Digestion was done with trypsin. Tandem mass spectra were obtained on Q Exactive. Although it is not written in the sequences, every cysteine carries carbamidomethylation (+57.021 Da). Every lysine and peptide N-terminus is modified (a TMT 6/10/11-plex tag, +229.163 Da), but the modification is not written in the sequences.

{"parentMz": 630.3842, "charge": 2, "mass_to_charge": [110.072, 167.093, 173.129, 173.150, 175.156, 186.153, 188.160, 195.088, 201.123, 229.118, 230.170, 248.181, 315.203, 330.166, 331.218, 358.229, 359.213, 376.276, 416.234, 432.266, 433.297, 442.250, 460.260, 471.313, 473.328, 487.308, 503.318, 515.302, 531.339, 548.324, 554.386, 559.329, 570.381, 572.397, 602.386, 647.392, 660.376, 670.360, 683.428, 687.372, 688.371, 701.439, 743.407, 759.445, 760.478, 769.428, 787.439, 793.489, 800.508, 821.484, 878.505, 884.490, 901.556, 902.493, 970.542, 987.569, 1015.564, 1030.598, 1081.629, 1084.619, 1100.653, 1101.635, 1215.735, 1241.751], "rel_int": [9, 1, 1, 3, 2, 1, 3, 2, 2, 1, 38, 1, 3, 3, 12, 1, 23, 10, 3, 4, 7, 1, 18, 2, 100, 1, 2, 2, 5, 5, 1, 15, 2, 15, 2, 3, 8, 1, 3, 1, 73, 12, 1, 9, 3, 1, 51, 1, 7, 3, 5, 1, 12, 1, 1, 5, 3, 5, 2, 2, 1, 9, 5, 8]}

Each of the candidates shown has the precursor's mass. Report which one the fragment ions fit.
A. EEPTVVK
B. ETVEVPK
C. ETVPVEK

Candidate B. Ion types: b and y; matched: 4 for A, 12 for B and 8 for C.

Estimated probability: 0.99
Fragment matches: y1 +K = 376.276 | y2 +P = 473.328 | y3 +V = 572.397 | y4 +E = 701.439 | y5 +V = 800.508 | y6 +T = 901.556 | b1 +E = 359.213 | b2 +T = 460.260 | b3 +V = 559.329 | b4 +E = 688.371 | b5 +V = 787.439 | b6 +P = 884.490 | y3-H2O = 554.386 | y4-H2O = 683.428 | b2-H2O = 442.250 | b4-H2O = 670.360 | b5-H2O = 769.428 | a1 = 331.218 | a2 = 432.266 | a3 = 531.339 | a4 = 660.376 | a5 = 759.445 | internal TV-CO = 173.129 | internal TV = 201.123 | internal VE = 229.118 | internal TVE = 330.166 | whole tag = 230.170